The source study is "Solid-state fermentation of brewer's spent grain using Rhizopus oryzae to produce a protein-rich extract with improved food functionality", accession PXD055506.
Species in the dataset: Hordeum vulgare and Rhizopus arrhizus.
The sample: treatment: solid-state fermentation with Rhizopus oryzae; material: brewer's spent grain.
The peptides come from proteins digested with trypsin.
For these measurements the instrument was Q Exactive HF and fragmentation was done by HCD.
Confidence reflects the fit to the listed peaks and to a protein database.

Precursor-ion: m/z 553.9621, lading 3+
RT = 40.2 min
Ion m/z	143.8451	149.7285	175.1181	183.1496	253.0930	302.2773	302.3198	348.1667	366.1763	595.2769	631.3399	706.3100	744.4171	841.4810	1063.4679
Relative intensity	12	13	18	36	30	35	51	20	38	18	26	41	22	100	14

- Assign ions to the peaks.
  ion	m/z
y1	175.1181
y5	631.3399
y6	744.4171
y7	841.4810
b2	253.0930
b3	366.1763
b6	706.3100
b3-H2O	348.1667

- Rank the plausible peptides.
  HDLPDQLPLEDVIR
Probability: 0.99
Next best: none